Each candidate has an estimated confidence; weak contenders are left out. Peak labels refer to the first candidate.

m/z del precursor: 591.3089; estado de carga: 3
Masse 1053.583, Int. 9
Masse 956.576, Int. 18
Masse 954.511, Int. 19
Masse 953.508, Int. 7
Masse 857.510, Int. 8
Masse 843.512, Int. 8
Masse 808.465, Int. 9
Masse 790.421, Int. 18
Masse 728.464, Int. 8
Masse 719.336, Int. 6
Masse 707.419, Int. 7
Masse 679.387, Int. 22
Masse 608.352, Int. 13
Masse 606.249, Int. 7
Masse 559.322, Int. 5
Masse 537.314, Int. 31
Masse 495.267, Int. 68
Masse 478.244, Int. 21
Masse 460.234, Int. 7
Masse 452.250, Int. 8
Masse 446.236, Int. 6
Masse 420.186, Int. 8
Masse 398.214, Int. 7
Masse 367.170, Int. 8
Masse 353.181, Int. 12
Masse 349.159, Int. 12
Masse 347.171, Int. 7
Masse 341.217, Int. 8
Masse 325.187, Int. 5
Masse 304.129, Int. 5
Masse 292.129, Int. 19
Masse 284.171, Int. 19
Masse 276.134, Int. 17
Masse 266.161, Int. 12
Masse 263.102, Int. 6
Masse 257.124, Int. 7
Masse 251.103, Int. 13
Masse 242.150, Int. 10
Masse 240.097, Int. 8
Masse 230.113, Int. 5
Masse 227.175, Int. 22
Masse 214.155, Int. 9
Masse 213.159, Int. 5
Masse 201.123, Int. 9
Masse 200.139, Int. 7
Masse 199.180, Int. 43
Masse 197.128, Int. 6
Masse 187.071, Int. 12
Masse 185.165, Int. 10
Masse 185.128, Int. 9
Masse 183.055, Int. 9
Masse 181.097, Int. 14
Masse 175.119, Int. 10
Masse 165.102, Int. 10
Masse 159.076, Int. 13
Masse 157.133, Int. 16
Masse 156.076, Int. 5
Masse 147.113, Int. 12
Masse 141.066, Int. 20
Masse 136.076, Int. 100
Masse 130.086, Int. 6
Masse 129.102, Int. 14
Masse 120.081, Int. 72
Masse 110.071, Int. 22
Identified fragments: 136.076 = immonium Y, 120.081 = immonium F, 495.267 = y4, 110.071 = immonium H, 679.387 = y6, 478.244 = y4-NH3, 284.171 = y2, 954.511 = y8, 292.129 = int YQ, 790.421 = y7-NH3, 276.134 = int FQ, 157.133 = int AL-CO, 129.102 = y1-H2O, 608.352 = y5, 159.076 = a2, 147.113 = y1, 349.159 = int PNH, 187.071 = b2, 266.161 = y2-H2O, 185.165 = int LV-CO, 242.150 = int QL, 185.128 = int AL, 214.155 = int QL-CO, 1053.583 = y9, 341.217 = int QLV, 420.186 = int YQQ, 257.124 = int QQ, 347.171 = int FQA, 398.214 = y3, 606.249 = b5, 719.336 = b6, 446.236 = int VFQA, 130.086 = y1-NH3, 325.187 = int LPN, 213.159 = int LV
Likeliest peptide: ADYQQLVFQALPNHK (confident)
Modifications: none
Elemental formula: C81H122N22O23
Monoisotopic mass: 1770.9053 Da
Mass error: -0.3 ppm
Share of listed intensity explained: 66%
Bond coverage: 10 of 14
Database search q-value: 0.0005

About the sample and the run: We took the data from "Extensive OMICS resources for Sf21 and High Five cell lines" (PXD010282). The study's record names Spodoptera frugiperda and Trichoplusia ni. Conditions of this sample: strain: Sf21; material: cells; extract: tryptic peptides, high pH reversed-phase prefractionated; method: MaxQuant Andromeda peak list, HCD FTMS. Digestion protease: trypsin. Fragment m/z values are singly charged equivalents where a charge could be assigned, and as recorded otherwise.